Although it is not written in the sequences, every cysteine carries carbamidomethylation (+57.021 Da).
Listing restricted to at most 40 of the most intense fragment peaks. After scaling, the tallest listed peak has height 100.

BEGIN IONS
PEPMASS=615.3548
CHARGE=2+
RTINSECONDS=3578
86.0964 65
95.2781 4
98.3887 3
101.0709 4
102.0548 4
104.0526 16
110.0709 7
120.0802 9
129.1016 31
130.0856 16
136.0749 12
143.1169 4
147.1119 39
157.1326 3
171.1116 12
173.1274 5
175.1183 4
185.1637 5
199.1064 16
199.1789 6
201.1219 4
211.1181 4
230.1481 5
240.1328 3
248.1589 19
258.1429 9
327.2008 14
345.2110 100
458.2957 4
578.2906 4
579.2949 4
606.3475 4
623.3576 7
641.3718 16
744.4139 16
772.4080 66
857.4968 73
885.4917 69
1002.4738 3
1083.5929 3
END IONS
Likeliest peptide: ARAAALSMIPTK (confidence 90%)
Modified residues: none | Elemental formula: C53H96N16O15S | Calculated mass: 1228.6962 Da | Share of listed intensity explained: 87% | Bonds covered: 5 of 11 | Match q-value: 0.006 | Measured neutral mass: 1228.695 Da
Identified fragments:
147.1119: y1 +K
248.1589: y2 +T
345.2110: y3 +P
458.2957: y4 +I
641.3718: b7
772.4080: b8 +M
885.4917: b9 +I
1083.5929: b11 +PT
129.1016: y1-H2O
130.0856: y1-NH3
230.1481: y2-H2O
327.2008: y3-H2O
211.1181: b2-NH3
623.3576: b7-H2O
744.4139: a8
857.4968: a9
606.3475: prec-H2O(2+)
171.1116: internal PT-CO
173.1274: internal LS-CO
199.1064: internal PT
201.1219: internal LS
86.0964: imm(L/I)
104.0526: imm(M)

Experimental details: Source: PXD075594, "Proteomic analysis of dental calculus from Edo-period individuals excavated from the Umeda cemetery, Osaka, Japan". Sample conditions: organism: Homo sapiens; material: dental calculus (archaeological). Proteins were digested with trypsin. Acquired on Q Exactive Plus with HCD.